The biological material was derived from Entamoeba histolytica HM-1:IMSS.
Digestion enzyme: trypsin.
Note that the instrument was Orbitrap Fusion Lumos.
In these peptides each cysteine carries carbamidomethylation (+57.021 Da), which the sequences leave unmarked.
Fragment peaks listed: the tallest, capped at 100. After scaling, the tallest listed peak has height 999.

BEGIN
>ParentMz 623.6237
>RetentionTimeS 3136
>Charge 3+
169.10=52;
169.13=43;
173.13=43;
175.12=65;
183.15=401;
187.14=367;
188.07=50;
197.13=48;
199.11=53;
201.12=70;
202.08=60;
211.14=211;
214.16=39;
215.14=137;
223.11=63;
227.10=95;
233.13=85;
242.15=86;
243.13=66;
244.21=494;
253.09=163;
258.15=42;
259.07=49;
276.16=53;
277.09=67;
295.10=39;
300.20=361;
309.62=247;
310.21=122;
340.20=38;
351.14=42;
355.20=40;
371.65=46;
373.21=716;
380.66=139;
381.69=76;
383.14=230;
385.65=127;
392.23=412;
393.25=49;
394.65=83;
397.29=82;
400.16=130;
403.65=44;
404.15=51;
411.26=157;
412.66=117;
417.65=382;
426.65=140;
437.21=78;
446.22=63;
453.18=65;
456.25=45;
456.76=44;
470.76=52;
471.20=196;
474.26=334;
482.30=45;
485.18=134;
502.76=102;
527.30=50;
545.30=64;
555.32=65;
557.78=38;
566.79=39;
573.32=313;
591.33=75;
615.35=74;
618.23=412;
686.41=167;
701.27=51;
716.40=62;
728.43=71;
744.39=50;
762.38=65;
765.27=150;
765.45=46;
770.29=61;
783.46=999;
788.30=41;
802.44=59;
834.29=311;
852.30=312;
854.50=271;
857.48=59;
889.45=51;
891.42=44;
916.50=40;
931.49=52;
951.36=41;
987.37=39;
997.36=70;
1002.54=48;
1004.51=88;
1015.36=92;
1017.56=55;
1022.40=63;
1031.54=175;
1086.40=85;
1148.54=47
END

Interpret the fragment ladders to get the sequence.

Precursor: m/z 623.6237; charge: 3+; neutral mass: 1867.849 Da.

The y ladder begins at 19.018 (water plus a proton) and is read from the C-terminus:
y2 276.16: +257.14 = possibly E + K, or R + T
y3 373.21: +97.05 = P
y4 474.26: +101.05 = T
y5 573.32: +99.06 = V
y6 686.41: +113.09 = L/I
y7 783.46: +97.05 = P
y8 854.50: +71.04 = A
y9 1017.56: +163.06 = Y
Subtract the last y ion from the whole peptide (MH+): 851.30 = a gap (residues unknown)

b ladder as read from the N-terminus, with a proton (1.007) as the base:
b2 253.09: +252.08 = possibly D + H
b3 400.16: +147.07 = F
b4 471.20: +71.04 = A
b5 618.23: +147.03 = M(+15.99)
b6 765.27: +147.04 = M(+15.99)
b7 852.30: +87.03 = S
b8 1015.36: +163.06 = Y
b9 1086.40: +71.04 = A

Result: {252.08}FAM(+15.99)M(+15.99)SYAPLVTP{257.14}, incomplete where a mass is shown. L = Leu or Ile.

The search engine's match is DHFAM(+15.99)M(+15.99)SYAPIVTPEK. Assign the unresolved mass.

- DH: calculated 252.086, observed 252.08
- EK: calculated 257.138, observed 257.14
Its calculated mass is 1867.848 Da, and the precursor gives 1867.849.

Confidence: 99%
Fragment ions:
169.10: int(AP)
173.13: int(VT-CO)
183.15: int(PI-CO)
199.11: int(TP)
201.12: int(VT)
211.14: int(PI)
227.10: int(PE)
253.09: b2
258.15: y2-H2O
276.16: y2
309.62: b5²⁺
310.21: int(PIV)
355.20: y3-H2O
373.21: y3
383.14: b6²⁺
392.23: y7²⁺
400.16: b3
411.26: int(PIVT)
417.65: b7-H2O²⁺
426.65: b7²⁺
453.18: b4-H2O
456.25: y4-H2O
471.20: b4
474.26: y4
555.32: y5-H2O
573.32: y5
618.23: b5
686.41: y6
701.27: b6-CH4SO
765.27: b6
765.45: y7-H2O
783.46: y7
788.30: b7-CH4SO
834.29: b7-H2O
852.30: b7
854.50: y8
951.36: b8-CH4SO
987.37: a8
997.36: b8-H2O
1015.36: b8
1017.56: y9
1022.40: b9-CH4SO
1086.40: b9